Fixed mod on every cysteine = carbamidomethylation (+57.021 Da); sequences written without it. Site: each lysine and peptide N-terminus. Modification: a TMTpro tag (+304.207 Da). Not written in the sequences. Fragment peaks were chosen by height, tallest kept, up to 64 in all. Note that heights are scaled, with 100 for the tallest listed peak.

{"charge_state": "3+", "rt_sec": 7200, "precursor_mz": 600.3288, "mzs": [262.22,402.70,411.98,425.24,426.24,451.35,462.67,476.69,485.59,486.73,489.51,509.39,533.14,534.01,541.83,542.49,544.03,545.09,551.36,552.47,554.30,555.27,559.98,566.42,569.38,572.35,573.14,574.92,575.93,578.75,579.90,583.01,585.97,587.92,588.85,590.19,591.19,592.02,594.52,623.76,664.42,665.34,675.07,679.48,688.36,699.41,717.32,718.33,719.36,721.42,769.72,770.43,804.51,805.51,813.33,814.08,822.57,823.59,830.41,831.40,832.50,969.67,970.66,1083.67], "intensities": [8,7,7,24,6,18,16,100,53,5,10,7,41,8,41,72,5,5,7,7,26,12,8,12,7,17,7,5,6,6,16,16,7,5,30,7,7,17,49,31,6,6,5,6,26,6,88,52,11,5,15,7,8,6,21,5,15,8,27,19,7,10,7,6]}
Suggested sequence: VFLGTFLYEYSR (near certain)
Modifications: only the fixed ones | Elemental formula: C81[13C]7H128N16[15N]2O22 | Mass error: +1.1 ppm | Share of listed intensity explained: 53% | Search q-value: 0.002 | Neutral mass: 1797.965 Da | Peptide ends: one end was not made by the enzyme | Order taken from the database: V1-F2, S11-R12
Assigned peaks:
262.22  y2
425.24  y3
426.24  y3 iso1
485.59  b6^2
489.51  y7^2
533.14  b7-H2O^2
541.83  b7^2
551.36  b2
554.30  y4
555.27  y4 iso1
594.52  precursor-H2O^3
623.76  b8^2
664.42  b3
688.36  b9^2
699.41  y5-H2O
717.32  y5
718.33  y5 iso1
721.42  b4
769.72  b10^2
813.33  b11^2 or y6-NH3
822.57  b5
823.59  b5 iso1
830.41  y6
969.67  b6
970.66  b6 iso1

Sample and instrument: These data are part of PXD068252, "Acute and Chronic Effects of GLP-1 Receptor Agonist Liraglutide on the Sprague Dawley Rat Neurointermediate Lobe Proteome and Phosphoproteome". In terms of species, the sample is from Rattus norvegicus. Sample details: material: neurointermediate lobe of pituitary; strain: Sprague Dawley; fraction: 10. Peptides were produced with trypsin as the protease. How were the spectra acquired? On Orbitrap Fusion Lumos, using CID. Fragment m/z values are accurate only to about 0.5.